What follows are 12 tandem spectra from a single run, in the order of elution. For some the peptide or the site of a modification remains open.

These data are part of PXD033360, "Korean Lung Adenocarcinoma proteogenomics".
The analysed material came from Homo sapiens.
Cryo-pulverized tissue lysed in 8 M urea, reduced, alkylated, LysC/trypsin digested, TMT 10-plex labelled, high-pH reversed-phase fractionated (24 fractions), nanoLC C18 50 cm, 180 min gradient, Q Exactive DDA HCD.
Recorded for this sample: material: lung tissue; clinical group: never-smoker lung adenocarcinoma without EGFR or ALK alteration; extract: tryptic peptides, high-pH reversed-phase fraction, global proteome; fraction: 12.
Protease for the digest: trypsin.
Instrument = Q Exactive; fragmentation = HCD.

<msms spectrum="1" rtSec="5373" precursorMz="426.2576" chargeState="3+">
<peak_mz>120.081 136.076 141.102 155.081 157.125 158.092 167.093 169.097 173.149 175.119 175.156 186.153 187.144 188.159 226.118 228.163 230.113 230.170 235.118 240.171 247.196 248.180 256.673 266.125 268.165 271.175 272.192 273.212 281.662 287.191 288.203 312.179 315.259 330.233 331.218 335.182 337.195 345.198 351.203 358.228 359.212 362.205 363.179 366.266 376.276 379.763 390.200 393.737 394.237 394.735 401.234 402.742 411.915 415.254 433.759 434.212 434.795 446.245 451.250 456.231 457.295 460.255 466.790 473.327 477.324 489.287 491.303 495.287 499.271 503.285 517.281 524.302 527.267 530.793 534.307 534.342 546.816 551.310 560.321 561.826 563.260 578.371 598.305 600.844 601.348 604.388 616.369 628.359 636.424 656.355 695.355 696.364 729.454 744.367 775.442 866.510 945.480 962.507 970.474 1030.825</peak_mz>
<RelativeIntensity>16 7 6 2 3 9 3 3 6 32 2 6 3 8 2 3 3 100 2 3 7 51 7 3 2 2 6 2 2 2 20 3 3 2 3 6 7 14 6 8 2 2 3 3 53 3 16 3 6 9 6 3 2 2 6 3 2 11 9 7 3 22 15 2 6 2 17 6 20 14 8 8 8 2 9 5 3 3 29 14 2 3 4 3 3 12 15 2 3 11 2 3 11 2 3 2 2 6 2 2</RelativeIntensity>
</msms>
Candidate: (+229.16)-DTARLDK(+229.16)
P(correct): 0.85
Next best: something else (0.15)
Intensity explained: 34%; Protein: Cingulin (CGN, Q9P2M7); Organism: Homo sapiens; Order taken from the database: none
Interpreted peaks: 230.170 = cleaved tag; 376.276 = y1+; 499.271 = b3-H2O+; 491.303 = y2+; 466.790 = y6++; 345.198 = b1+; 604.388 = y3+; 446.245 = b2+; 656.355 = b4-NH3+; 451.250 = b6++; 517.281 = b3+; 337.195 = b4++; 393.737 = b5++; 489.287 = a3+

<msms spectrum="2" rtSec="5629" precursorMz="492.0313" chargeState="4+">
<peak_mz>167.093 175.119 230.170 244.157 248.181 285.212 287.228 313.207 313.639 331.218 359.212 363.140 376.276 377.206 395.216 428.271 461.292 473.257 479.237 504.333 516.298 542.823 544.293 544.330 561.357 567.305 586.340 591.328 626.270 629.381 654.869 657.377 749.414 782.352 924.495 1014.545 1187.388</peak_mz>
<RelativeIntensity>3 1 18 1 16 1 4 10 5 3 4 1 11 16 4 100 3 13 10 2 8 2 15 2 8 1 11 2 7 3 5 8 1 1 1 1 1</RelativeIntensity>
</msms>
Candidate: none found

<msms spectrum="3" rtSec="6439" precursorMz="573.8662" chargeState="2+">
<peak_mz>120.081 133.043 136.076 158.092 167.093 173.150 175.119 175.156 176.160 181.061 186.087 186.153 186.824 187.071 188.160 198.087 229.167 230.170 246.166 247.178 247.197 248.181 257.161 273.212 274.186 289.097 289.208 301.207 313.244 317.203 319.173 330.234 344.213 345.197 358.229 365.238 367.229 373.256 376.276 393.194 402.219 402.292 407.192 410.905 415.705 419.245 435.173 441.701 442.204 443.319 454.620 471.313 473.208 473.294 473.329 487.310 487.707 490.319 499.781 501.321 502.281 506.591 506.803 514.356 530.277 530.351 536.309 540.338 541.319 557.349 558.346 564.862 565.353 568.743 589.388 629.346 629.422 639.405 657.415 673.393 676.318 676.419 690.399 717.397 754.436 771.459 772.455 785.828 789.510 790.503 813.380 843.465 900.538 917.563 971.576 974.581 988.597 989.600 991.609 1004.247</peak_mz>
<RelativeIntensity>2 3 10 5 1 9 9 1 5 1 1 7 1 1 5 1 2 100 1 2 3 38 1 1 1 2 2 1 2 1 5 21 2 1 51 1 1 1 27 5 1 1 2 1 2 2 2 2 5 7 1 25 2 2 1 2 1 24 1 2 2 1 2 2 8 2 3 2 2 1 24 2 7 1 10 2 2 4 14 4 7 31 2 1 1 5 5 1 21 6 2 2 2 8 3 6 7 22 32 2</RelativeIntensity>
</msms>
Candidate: not identified

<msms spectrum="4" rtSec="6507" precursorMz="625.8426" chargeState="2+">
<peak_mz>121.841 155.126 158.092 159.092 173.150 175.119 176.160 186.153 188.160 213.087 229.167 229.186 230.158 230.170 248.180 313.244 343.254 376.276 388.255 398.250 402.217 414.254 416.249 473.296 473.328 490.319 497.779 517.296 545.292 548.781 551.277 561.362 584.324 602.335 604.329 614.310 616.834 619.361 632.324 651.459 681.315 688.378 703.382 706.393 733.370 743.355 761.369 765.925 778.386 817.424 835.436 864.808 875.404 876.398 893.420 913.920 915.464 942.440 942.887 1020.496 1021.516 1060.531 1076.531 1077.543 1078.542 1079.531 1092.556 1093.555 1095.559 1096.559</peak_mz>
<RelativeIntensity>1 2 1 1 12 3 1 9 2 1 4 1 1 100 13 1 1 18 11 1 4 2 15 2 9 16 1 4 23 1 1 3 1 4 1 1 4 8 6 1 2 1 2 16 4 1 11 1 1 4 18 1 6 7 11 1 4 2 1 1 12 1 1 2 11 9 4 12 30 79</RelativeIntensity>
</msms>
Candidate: (+229.16)-NNSSENK(+229.16)
P(correct): 0.60
Next best: something else (0.40)
Interpreted peaks: 230.170 = cleaved tag; 545.292 = b3+; 376.276 = y1+; 490.319 = y2+; 706.393 = y4+; 761.369 = b5+; 619.361 = y3+; 875.404 = b6+; 632.324 = b4+; 517.296 = a3+; 616.834 = precursor-H2O++; 733.370 = a5+; 602.335 = y3-NH3+; 473.296 = y2-NH3+; 743.355 = b5-H2O+; 614.310 = b4-H2O+; 688.378 = y4-H2O+; 604.329 = a4+

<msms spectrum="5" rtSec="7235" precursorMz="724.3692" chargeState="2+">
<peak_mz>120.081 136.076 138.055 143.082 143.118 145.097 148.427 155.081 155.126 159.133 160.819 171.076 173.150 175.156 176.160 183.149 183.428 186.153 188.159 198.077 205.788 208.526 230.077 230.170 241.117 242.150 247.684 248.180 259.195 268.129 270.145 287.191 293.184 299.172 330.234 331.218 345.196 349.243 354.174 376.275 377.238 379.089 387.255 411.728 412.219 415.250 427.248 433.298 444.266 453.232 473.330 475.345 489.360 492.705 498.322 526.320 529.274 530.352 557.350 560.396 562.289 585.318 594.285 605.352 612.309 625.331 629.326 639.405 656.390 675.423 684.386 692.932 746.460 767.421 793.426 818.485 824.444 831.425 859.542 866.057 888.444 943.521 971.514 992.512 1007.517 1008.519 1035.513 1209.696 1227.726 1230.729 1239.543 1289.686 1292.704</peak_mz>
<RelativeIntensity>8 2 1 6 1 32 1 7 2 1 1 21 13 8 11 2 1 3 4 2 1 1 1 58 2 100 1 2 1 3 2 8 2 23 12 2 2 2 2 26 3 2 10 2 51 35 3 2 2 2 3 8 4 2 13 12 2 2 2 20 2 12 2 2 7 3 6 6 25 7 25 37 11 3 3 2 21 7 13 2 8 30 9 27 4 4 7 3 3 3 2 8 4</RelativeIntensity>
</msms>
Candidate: unidentified

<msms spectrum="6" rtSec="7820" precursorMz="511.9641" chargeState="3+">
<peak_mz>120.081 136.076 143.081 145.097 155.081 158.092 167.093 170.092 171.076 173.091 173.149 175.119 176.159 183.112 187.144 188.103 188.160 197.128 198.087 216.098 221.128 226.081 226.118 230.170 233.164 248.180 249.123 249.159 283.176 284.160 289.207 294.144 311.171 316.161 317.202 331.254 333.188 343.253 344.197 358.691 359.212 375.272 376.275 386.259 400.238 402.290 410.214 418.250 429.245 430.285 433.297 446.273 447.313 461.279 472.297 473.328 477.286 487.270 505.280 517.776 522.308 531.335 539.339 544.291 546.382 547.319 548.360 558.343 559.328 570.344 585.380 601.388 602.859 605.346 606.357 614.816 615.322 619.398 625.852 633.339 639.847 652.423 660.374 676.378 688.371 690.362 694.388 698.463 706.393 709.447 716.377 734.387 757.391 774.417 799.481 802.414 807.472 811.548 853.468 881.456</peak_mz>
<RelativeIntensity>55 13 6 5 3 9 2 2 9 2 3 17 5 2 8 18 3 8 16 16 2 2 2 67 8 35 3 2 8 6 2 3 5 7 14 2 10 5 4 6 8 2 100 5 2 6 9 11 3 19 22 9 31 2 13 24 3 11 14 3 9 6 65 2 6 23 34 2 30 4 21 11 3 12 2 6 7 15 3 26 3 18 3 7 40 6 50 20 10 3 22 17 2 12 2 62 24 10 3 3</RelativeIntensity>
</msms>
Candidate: (+229.16)-SLEENLATAK(+229.16)
P(correct): 0.90
Intensity explained: 35%; Protein: Leucine zipper transcription factor-like protein 1 (LZTFL1, Q9NQ48); Organism: Homo sapiens; Order taken from the database: none
Interpreted peaks: 376.275 = y1+; 230.170 = cleaved tag; 802.414 = b5+; 688.371 = b4+; 548.360 = y3+; 447.313 = y2+; 559.328 = b3+; 430.285 = b2+; 619.398 = y4+; 317.202 = b1+; 774.417 = a5+; 601.388 = y4-H2O+; 531.335 = a3+; 402.290 = a2+; 660.374 = a4+; 289.207 = a1+; 544.291 = y8-NH3++
Likely co-fragmented peptide: (+229.16)-STSQTFIYK(+229.16) (3+), giving 418.250 = b2+; 505.280 = b3+; 539.339 = y2+; 633.339 = b4+; 652.423 = y3+; 734.387 = b5+; 881.456 = b6+

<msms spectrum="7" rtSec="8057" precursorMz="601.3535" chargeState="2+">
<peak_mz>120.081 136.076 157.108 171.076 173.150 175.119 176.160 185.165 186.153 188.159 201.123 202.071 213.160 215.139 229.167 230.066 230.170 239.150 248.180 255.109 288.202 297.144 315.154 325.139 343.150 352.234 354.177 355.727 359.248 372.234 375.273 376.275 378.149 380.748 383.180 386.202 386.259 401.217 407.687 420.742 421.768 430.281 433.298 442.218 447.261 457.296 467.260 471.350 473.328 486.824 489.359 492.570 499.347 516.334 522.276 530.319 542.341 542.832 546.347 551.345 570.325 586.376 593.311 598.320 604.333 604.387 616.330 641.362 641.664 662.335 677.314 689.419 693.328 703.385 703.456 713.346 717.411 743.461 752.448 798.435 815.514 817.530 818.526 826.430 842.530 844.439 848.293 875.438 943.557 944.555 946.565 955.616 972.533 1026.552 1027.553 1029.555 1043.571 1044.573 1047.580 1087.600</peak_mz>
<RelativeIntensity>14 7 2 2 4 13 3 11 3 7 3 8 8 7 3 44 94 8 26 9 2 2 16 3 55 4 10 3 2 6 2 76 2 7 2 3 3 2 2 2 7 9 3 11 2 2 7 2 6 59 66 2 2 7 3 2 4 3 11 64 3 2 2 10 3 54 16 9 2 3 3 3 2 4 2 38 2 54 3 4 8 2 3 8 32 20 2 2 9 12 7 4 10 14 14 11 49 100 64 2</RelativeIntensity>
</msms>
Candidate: not identified

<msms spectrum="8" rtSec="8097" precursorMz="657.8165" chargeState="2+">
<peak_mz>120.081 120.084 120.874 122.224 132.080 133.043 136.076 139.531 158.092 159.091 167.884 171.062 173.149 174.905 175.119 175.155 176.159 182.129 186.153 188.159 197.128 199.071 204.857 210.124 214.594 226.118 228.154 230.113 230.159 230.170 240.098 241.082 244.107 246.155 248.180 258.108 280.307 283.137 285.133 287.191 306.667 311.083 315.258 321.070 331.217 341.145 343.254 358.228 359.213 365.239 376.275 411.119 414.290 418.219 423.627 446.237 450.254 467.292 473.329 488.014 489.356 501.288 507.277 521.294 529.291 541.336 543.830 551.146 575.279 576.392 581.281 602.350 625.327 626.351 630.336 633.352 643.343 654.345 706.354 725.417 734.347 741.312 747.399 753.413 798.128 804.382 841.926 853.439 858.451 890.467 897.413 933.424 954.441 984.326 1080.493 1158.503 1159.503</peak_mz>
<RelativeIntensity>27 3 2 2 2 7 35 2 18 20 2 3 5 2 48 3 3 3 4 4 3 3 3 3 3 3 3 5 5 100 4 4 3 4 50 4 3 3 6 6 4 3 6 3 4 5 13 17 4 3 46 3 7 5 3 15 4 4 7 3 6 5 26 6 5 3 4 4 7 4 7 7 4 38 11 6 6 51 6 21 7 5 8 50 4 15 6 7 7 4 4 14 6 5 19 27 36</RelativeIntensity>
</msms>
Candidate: (+229.16)-LAC(+57.02)C(+57.02)YGWR
P(correct): 0.90
Intensity explained: 29%; Protein: Epidermal growth factor-like protein 6 (EGFL6, Q8IUX8); Organism: Homo sapiens; Order taken from the database: none
Interpreted peaks: 230.170 = cleaved tag; 175.119 = y1+; 136.076 = imm(Y); 159.091 = imm(W); 158.092 = y1-NH3+; 343.254 = b1+; 734.347 = b4+; 581.281 = y4+; 414.290 = b2+; 133.043 = imm(C(cam)); 706.354 = a4+; 315.258 = a1+; 954.441 = b6+; 741.312 = y5+; 418.219 = y3+; 897.413 = b5+

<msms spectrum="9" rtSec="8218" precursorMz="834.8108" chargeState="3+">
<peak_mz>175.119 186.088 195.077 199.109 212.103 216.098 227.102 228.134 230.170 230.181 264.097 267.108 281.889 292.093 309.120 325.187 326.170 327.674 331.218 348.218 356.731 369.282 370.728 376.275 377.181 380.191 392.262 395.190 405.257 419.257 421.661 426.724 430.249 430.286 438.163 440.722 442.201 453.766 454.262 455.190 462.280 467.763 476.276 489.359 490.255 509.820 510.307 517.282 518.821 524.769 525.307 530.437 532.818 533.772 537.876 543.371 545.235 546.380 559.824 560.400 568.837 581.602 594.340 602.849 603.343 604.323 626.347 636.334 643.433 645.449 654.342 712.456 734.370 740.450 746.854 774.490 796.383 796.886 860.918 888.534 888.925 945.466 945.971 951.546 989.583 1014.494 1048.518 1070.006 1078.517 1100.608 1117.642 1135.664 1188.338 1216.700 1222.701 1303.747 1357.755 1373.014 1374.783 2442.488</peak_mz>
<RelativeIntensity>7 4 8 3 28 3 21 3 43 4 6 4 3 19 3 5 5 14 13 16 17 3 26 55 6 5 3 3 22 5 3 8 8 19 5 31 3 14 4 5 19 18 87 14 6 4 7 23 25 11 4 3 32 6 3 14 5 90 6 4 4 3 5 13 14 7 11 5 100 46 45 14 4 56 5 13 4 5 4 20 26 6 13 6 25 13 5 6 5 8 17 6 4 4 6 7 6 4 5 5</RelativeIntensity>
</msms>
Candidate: (+229.16)-TVLM(+15.99)NPNIASVQTNEVGLK(+229.16)
P(correct): 0.90
Intensity explained: 34%; Protein: Carbamoyl-phosphate synthase [ammonia], mitochondrial (CPS1, P31327); Organism: Homo sapiens; Order taken from the database: M4-I8
Interpreted peaks: 546.380 = y3+; 740.450 = b5-CH4SO+; 376.275 = y1+; 645.449 = y4+; 230.170 = cleaved tag; 989.583 = y7+; 888.534 = y6+; 430.286 = b2+; 1117.642 = y8+; 489.359 = y2+; 543.371 = b3+; 331.218 = b1+; 774.490 = y5+; 1100.608 = y8-NH3+; 1303.747 = y10+; 951.546 = b7-CH4SO+; 1135.664 = b9-CH4SO+; 1357.755 = y11-NH3+; 1222.701 = b10-CH4SO+; 1374.783 = y11+; 325.187 = int(PNI); 1216.700 = y9+

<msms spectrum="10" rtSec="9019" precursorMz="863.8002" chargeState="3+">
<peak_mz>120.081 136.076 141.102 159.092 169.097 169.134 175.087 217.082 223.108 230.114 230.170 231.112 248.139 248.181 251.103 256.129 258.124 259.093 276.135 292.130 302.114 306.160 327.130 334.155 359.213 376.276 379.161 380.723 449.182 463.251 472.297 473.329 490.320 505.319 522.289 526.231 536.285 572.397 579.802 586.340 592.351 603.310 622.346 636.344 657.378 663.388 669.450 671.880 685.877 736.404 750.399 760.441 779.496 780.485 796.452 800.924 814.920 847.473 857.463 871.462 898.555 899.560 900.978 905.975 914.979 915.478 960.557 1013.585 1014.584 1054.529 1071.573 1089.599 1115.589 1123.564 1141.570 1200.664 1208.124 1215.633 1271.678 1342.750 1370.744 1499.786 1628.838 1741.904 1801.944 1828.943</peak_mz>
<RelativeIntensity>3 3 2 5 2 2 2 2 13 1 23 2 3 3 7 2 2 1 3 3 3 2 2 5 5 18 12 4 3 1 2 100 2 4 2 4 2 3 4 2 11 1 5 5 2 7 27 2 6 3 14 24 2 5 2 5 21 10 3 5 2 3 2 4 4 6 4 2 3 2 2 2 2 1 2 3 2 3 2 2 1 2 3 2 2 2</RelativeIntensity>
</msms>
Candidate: no reliable match

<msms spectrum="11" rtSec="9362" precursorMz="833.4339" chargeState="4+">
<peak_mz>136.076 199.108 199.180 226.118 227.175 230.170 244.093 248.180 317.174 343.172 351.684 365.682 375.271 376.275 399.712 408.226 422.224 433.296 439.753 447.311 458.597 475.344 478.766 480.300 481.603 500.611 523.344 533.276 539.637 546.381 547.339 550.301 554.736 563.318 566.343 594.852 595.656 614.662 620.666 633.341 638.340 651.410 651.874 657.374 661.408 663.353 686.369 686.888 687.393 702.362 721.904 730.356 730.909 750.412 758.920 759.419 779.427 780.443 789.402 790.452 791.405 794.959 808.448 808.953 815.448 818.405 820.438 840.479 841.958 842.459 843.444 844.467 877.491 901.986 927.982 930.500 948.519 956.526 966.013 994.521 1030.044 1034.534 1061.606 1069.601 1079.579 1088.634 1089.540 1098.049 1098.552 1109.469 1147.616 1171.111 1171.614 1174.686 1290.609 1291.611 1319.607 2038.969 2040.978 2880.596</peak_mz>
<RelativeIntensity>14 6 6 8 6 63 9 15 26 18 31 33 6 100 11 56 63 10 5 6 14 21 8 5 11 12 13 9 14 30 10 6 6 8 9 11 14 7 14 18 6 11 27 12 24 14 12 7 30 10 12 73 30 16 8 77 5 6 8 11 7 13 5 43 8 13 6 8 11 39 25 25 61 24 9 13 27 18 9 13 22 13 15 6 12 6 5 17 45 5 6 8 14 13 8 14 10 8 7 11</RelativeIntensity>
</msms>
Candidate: unidentified

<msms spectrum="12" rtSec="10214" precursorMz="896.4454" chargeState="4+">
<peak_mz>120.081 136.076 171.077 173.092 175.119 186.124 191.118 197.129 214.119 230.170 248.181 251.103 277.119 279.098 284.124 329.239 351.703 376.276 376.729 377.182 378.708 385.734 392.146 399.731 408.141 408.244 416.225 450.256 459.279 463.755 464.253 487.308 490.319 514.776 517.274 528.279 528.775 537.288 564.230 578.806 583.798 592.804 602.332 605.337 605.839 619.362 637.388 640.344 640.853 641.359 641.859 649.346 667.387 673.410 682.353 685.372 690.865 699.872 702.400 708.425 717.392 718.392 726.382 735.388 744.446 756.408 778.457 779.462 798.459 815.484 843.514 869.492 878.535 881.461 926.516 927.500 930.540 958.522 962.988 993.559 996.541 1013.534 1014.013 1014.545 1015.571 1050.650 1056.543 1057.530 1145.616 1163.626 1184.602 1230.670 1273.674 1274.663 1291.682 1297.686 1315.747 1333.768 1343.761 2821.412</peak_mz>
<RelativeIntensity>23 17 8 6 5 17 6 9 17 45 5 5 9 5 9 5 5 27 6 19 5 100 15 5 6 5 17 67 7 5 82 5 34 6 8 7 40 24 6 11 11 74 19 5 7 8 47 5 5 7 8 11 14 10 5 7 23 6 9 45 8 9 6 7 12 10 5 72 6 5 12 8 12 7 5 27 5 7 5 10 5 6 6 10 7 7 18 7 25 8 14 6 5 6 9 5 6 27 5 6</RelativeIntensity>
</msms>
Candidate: (+229.16)-STALAAVC(+57.02)QVIGM(+15.99)YDYTAQNDDELAFNK(+229.16)
P(correct): 0.90
Intensity explained: 20%; Protein: Intersectin-1 (ITSN1, Q15811); Organism: Homo sapiens; Order taken from the database: S1-A5, C8-V10, G12-L24
Interpreted peaks: 637.388 = y3+; 230.170 = cleaved tag; 708.425 = y4+; 490.319 = y2+; 376.276 = y1+; 120.081 = imm(F); 136.076 = imm(Y); 744.446 = b6+; 843.514 = b7+; 673.410 = b5+; 1230.670 = b10+; 1343.761 = b11+